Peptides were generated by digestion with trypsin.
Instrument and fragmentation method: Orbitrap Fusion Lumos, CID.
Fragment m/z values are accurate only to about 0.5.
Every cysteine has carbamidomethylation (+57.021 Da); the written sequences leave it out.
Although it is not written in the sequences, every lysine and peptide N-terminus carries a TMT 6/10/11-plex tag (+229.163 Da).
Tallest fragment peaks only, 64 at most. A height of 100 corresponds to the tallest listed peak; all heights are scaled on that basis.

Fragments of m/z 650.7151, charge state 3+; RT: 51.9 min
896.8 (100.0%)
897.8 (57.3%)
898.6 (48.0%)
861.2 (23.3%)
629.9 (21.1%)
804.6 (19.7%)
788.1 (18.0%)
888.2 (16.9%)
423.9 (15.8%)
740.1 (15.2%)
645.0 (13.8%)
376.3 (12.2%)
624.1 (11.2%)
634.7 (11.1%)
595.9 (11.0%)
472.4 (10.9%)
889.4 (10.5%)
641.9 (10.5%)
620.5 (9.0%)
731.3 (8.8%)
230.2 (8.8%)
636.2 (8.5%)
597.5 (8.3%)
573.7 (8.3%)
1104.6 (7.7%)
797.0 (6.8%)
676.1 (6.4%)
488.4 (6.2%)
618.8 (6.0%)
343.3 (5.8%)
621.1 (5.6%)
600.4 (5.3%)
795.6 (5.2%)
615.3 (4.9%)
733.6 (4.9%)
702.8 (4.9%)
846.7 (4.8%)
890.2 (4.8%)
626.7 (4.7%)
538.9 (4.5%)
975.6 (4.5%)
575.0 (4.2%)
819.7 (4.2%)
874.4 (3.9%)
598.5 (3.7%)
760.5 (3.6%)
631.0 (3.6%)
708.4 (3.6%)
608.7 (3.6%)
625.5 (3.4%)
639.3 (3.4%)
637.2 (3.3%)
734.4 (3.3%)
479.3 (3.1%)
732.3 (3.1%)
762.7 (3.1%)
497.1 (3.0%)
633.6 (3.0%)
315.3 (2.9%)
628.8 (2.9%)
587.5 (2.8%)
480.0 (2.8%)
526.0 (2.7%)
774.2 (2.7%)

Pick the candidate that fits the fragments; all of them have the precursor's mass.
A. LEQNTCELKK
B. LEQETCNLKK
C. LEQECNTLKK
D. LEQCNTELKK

LEQCNTELKK, labeled D. Count of matched b and y ions: 15 for A, 12 for B, 13 for C and 18 for D.

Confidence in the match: confident
Assignments: 804.6 y9(2+); 788.1 b9(2+); 423.9 y3(2+); 740.1 y8(2+); 645.0 precursor-18(3+); 376.3 y1; 595.9 y6(2+); 472.4 b2; 1104.6 b7; 676.1 y7(2+); 343.3 b1; 600.4 b3; 733.6 y2; 846.7 y3; 538.9 y5(2+); 874.4 b5; 760.5 b4; 315.3 a1